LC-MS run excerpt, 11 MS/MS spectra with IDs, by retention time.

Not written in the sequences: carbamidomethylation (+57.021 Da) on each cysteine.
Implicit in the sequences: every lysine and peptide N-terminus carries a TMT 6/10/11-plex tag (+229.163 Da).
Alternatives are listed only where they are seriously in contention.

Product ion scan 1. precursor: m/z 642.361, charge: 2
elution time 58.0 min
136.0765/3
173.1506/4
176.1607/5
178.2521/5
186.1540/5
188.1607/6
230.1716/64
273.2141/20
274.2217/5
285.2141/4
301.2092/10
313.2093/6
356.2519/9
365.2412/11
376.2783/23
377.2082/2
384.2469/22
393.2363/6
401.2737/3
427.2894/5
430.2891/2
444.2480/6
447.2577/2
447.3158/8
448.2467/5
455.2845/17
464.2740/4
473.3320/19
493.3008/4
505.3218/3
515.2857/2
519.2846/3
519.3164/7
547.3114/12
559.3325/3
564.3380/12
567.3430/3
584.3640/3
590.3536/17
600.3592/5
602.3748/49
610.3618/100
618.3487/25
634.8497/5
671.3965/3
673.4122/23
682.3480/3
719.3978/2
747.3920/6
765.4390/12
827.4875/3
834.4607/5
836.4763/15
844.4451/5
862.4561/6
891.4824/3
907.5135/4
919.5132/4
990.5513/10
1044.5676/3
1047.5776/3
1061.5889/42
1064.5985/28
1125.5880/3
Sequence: YAM(ox)AEPK (prob. 99%)
Assignments: {"376.2783": "y1", "473.3320": "y2", "602.3748": "y3", "673.4122": "y4", "891.4824": "y6", "393.2363": "b1", "464.2740": "b2", "682.3480": "b4", "584.3640": "y3-H2O", "827.4875": "y6-CH4SO", "547.3114": "b3-CH4SO", "618.3487": "b4-CH4SO", "747.3920": "b5-CH4SO", "844.4451": "b6-CH4SO", "365.2412": "a1", "610.3618": "p-CH4SO(2+)", "136.0765": "imm(Y)", "230.1716": "whole tag"}

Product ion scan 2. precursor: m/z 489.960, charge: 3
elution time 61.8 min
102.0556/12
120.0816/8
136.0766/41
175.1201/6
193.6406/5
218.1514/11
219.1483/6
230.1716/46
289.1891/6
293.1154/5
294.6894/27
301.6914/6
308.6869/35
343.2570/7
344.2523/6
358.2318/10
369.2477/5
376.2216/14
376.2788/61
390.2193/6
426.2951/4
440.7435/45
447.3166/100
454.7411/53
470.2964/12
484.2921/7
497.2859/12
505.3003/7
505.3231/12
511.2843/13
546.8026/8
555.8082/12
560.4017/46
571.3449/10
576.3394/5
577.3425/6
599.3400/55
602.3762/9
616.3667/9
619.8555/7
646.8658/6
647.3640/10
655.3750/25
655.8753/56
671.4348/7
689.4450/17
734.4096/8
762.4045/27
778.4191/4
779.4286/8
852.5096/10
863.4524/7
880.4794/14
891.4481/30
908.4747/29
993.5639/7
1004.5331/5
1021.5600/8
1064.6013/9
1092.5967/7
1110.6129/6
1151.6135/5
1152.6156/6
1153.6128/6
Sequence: RTEYELAK (prob. 99%)
Assignments: {"376.2788": "y1", "447.3166": "y2", "560.4017": "y3", "689.4450": "y4", "852.5096": "y5", "193.6406": "b1(2+)", "616.3667": "b3", "308.6869": "b3(2+)", "779.4286": "b4", "390.2193": "b4(2+)", "908.4747": "b5", "454.7411": "b5(2+)", "1021.5600": "b6", "511.2843": "b6(2+)", "1092.5967": "b7", "546.8026": "b7(2+)", "671.4348": "y4-H2O", "470.2964": "b2-NH3", "599.3400": "b3-NH3", "762.4045": "b4-NH3", "891.4481": "b5-NH3", "1004.5331": "b6-NH3", "880.4794": "a5", "993.5639": "a6", "1064.6013": "a7", "293.1154": "int EY", "102.0556": "imm(E)", "136.0766": "imm(Y)", "230.1716": "whole tag"}

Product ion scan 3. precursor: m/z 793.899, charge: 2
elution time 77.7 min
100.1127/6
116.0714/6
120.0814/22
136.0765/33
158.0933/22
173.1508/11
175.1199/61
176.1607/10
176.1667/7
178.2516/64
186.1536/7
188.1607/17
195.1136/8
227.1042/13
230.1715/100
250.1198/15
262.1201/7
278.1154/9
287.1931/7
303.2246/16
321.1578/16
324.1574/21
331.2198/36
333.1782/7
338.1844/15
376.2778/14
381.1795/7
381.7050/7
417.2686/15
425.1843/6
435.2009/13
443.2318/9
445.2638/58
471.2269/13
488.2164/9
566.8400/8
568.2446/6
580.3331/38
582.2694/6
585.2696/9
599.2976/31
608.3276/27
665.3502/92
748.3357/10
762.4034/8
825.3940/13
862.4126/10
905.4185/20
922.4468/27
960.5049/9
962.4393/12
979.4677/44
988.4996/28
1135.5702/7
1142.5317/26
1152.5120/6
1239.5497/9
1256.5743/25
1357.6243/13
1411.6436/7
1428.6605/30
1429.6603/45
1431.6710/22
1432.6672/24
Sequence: TNYGPPEFNYR (prob. 99%)
Assignments: {"175.1199": "y1", "338.1844": "y2", "599.2976": "y4", "825.3940": "y6", "922.4468": "y7", "979.4677": "y8", "1142.5317": "y9", "1256.5743": "y10", "331.2198": "b1", "445.2638": "b2", "608.3276": "b3", "665.3502": "b4", "762.4034": "b5", "988.4996": "b7", "1135.5702": "b8", "158.0933": "y1-NH3", "321.1578": "y2-NH3", "435.2009": "y3-NH3", "582.2694": "y4-NH3", "905.4185": "y7-NH3", "962.4393": "y8-NH3", "1239.5497": "y10-NH3", "303.2246": "a1", "417.2686": "a2", "580.3331": "a3", "960.5049": "a7", "195.1136": "int PP", "227.1042": "int PE", "250.1198": "int NY-CO", "262.1201": "int FN", "278.1154": "int NY", "324.1574": "int PPE", "381.1795": "int GPPE", "425.1843": "int FNY", "471.2269": "int PPEF", "488.2164": "int PEFN", "585.2696": "int PPEFN", "748.3357": "int PPEFNY", "120.0814": "imm(F)", "136.0765": "imm(Y)", "230.1715": "whole tag"}

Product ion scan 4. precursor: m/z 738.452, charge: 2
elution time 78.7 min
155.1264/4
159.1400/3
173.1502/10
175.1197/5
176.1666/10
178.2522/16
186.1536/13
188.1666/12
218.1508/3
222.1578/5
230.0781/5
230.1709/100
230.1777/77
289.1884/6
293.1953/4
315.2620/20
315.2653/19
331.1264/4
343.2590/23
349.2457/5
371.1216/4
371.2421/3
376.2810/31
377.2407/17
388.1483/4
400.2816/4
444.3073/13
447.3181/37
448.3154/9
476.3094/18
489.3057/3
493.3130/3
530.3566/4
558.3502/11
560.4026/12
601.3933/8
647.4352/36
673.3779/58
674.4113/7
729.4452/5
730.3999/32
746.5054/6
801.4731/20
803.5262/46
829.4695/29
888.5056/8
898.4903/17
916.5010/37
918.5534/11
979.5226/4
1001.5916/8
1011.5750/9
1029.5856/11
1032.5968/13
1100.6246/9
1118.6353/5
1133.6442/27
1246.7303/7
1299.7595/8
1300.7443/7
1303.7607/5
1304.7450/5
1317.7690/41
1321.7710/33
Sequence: ITNDGVSIAK (prob. 99%)
Assignments: {"376.2810": "y1", "447.3181": "y2", "560.4026": "y3", "647.4352": "y4", "746.5054": "y5", "803.5262": "y6", "918.5534": "y7", "1032.5968": "y8", "1133.6442": "y9", "343.2590": "b1", "444.3073": "b2", "558.3502": "b3", "673.3779": "b4", "730.3999": "b5", "829.4695": "b6", "916.5010": "b7", "1029.5856": "b8", "1100.6246": "b9", "898.4903": "b7-H2O", "1011.5750": "b8-H2O", "315.2620": "a1", "530.3566": "a3", "801.4731": "a6", "888.5056": "a7", "1001.5916": "a8", "729.4452": "p-H2O(2+)", "230.0781": "int ND", "331.1264": "int TND", "388.1483": "int TNDG", "230.1709": "whole tag"}

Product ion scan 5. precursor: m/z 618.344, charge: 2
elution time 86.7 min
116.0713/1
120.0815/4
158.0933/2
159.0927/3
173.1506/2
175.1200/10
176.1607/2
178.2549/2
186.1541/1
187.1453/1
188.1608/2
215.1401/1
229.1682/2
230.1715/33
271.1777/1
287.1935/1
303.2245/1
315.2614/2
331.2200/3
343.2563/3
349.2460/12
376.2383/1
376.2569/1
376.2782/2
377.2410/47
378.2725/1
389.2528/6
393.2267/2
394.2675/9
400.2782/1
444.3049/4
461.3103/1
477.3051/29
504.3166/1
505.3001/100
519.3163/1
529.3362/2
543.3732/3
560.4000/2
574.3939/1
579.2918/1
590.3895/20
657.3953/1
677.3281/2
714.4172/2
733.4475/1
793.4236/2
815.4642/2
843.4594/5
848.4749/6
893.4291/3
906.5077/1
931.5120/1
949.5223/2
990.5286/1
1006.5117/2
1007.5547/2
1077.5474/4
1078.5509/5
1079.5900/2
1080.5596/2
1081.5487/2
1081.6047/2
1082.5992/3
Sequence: LWQGEFAR (prob. 90%)
Assignments: {"175.1200": "y1", "393.2267": "y3", "579.2918": "y5", "893.4291": "y7", "343.2563": "b1", "529.3362": "b2", "657.3953": "b3", "714.4172": "b4", "843.4594": "b5", "990.5286": "b6", "158.0933": "y1-NH3", "315.2614": "a1", "815.4642": "a5", "120.0815": "imm(F)", "159.0927": "imm(W)", "230.1715": "whole tag"}

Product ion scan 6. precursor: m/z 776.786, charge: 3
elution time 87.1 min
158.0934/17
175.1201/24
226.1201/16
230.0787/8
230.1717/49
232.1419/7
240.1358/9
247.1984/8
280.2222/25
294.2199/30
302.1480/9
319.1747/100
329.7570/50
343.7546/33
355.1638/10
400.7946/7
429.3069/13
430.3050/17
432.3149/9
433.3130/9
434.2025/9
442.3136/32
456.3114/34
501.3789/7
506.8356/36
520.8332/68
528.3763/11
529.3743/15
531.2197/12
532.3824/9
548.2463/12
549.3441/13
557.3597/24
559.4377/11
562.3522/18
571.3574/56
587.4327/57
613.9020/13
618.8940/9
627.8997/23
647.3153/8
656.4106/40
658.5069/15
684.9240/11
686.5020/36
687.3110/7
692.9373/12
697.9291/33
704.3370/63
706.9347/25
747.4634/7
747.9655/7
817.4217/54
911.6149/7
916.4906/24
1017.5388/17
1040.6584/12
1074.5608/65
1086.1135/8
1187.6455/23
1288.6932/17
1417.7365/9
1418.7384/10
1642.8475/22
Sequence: KVPQETLGTVLGVNDSGR (prob. 99%)
Assignments: {"175.1201": "y1", "232.1419": "y2", "319.1747": "y3", "434.2025": "y4", "548.2463": "y5", "647.3153": "y6", "704.3370": "y7", "817.4217": "y8", "916.4906": "y9", "1017.5388": "y10", "1074.5608": "y11", "1187.6455": "y12", "1288.6932": "y13", "1417.7365": "y14", "1642.8475": "y16", "587.4327": "b1", "294.2199": "b1(2+)", "686.5020": "b2", "343.7546": "b2(2+)", "911.6149": "b4", "456.3114": "b4(2+)", "1040.6584": "b5", "520.8332": "b5(2+)", "571.3574": "b6(2+)", "627.8997": "b7(2+)", "656.4106": "b8(2+)", "706.9347": "b9(2+)", "158.0934": "y1-NH3", "302.1480": "y3-NH3", "531.2197": "y5-NH3", "687.3110": "y7-NH3", "562.3522": "b6-H2O(2+)", "618.8940": "b7-H2O(2+)", "697.9291": "b9-H2O(2+)", "747.4634": "b10-H2O(2+)", "559.4377": "a1", "658.5069": "a2", "226.1201": "int PQ", "230.0787": "int ND", "355.1638": "int PQE", "230.1717": "whole tag", "747.9655": "b10-H2O(2+) iso1", "1418.7384": "y14 iso1"}

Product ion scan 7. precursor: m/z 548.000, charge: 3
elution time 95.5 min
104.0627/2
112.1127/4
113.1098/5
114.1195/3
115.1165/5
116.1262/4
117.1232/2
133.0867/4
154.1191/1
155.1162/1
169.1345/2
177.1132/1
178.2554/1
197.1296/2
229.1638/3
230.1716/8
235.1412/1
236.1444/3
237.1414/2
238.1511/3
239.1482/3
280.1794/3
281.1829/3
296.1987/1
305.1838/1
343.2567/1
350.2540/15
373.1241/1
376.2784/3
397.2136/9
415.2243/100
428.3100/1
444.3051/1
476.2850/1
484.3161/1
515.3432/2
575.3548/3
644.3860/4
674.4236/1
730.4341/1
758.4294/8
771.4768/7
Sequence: ITAENIPVVITSR (prob. 90%)
Assignments: {"476.2850": "y4", "575.3548": "y5", "674.4236": "y6", "771.4768": "y7", "343.2567": "b1", "444.3051": "b2", "515.3432": "b3", "644.3860": "b4", "758.4294": "b5", "730.4341": "a5", "230.1716": "whole tag"}

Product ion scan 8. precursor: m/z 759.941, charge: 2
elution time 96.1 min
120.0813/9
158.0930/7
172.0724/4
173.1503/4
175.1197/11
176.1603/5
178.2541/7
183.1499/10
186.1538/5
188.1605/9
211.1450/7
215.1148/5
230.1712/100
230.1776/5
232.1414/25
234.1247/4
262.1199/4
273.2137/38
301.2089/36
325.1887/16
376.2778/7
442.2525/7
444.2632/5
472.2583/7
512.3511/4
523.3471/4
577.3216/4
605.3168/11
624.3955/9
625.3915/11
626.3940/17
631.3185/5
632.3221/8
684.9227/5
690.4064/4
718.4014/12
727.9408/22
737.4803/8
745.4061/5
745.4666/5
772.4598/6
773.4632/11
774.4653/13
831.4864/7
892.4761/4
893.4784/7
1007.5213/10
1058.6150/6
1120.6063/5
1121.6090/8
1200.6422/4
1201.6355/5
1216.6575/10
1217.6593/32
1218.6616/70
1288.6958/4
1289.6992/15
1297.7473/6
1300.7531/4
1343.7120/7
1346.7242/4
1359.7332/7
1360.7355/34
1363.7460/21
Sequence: M(ox)EYIITFK (prob. 90%)
Assignments: {"376.2778": "y1", "523.3471": "y2", "624.3955": "y3", "737.4803": "y4", "442.2525": "b2-CH4SO", "605.3168": "b3-CH4SO", "718.4014": "b4-CH4SO", "831.4864": "b5-CH4SO", "727.9408": "p-CH4SO(2+)", "120.0813": "imm(F)", "230.1712": "whole tag"}

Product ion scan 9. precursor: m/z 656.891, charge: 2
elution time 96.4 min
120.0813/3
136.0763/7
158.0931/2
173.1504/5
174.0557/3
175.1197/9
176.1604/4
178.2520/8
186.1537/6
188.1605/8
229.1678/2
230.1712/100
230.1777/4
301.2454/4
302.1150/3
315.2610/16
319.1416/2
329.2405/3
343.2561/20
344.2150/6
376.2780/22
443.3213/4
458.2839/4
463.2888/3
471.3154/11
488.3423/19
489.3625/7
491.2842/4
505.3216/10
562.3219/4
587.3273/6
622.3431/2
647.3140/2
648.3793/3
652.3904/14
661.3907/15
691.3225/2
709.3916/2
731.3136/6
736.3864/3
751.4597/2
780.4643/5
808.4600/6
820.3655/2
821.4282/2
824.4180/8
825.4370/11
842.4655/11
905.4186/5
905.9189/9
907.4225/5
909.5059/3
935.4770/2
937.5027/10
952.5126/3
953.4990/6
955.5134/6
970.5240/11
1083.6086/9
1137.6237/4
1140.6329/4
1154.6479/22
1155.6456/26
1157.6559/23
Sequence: NFAFDLK (prob. 90%)
Assignments: {"376.2780": "y1", "489.3625": "y2", "751.4597": "y4", "344.2150": "b1", "491.2842": "b2", "562.3219": "b3", "709.3916": "b4", "824.4180": "b5", "937.5027": "b6", "463.2888": "a2", "909.5059": "a6", "648.3793": "p-NH3(2+)", "120.0813": "imm(F)", "230.1712": "whole tag"}

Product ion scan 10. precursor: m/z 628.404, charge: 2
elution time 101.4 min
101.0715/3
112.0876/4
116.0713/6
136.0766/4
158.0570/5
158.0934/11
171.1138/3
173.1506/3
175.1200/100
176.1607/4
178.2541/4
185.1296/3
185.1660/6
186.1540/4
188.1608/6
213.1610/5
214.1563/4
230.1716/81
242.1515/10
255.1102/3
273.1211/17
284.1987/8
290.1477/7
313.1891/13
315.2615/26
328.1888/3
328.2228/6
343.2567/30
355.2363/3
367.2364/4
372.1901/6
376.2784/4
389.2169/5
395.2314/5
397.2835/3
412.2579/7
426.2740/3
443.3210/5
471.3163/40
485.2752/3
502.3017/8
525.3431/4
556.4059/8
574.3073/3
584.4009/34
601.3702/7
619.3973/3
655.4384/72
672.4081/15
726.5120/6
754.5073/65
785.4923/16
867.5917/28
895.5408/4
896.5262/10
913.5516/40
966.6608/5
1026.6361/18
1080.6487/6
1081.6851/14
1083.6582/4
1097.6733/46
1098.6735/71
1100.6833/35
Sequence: IQLAVLVDR (prob. 99%)
Assignments: {"175.1200": "y1", "290.1477": "y2", "389.2169": "y3", "502.3017": "y4", "601.3702": "y5", "672.4081": "y6", "785.4923": "y7", "913.5516": "y8", "343.2567": "b1", "471.3163": "b2", "584.4009": "b3", "655.4384": "b4", "754.5073": "b5", "867.5917": "b6", "966.6608": "b7", "1081.6851": "b8", "158.0934": "y1-NH3", "273.1211": "y2-NH3", "372.1901": "y3-NH3", "485.2752": "y4-NH3", "895.5408": "y8-H2O", "896.5262": "y8-NH3", "315.2615": "a1", "443.3210": "a2", "556.4059": "a3", "726.5120": "a5", "619.3973": "p-H2O(2+)", "171.1138": "int AV", "185.1296": "int LA", "185.1660": "int VL-CO", "213.1610": "int VL", "214.1563": "int QL-CO", "242.1515": "int QL", "284.1987": "int LAV", "313.1891": "int QLA", "328.1888": "int LVD", "397.2835": "int LAVL", "412.2579": "int QLAV", "101.0715": "imm(Q)", "112.0876": "imm(R-NH3)", "230.1716": "whole tag"}

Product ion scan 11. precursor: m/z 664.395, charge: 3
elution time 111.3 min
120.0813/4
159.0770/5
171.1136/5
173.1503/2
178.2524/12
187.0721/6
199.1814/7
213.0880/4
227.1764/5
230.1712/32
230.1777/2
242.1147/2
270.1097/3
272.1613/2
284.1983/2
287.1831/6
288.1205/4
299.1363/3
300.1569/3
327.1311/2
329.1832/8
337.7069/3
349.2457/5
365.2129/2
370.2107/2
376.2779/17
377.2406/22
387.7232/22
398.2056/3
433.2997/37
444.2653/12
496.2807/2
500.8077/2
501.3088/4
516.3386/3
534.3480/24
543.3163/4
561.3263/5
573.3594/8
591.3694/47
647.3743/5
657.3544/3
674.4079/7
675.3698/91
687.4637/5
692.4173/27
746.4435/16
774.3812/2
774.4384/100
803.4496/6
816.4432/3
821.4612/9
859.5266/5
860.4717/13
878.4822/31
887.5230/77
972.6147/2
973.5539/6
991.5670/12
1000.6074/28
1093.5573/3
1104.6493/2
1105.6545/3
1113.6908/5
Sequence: FPSNVLLLGETGTGK (prob. 99%)
Assignments: {"376.2779": "y1", "433.2997": "y2", "534.3480": "y3", "591.3694": "y4", "692.4173": "y5", "821.4612": "y6", "878.4822": "y7", "991.5670": "y8", "1104.6493": "y9", "377.2406": "b1", "561.3263": "b3", "675.3698": "b4", "774.4384": "b5", "887.5230": "b6", "1000.6074": "b7", "1113.6908": "b8", "516.3386": "y3-H2O", "573.3594": "y4-H2O", "287.1831": "y4-H2O(2+)", "674.4079": "y5-H2O", "337.7069": "y5-H2O(2+)", "803.4496": "y6-H2O", "860.4717": "y7-H2O", "973.5539": "y8-H2O", "543.3163": "b3-H2O", "657.3544": "b4-H2O", "349.2457": "a1", "647.3743": "a4", "746.4435": "a5", "859.5266": "a6", "972.6147": "a7", "159.0770": "int TG", "171.1136": "int LG", "187.0721": "int GE", "199.1814": "int LL-CO", "227.1764": "int LL", "270.1097": "int GET-H2O", "284.1983": "int LLG", "288.1205": "int GET", "299.1363": "int PSN", "300.1569": "int LGE", "398.2056": "int PSNV", "120.0813": "imm(F)", "230.1712": "whole tag", "1105.6545": "y9 iso1"}

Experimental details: The origin of the sample is Desulfitobacterium hafniense DCB-2. Conditions of this sample: strain: DCB-2; material: cells; extract: OFF-Gel peptide fraction; fraction: 07. Proteolysis was carried out with trypsin. The measurements used Orbitrap Fusion Lumos as the mass spectrometer and HCD for fragmentation.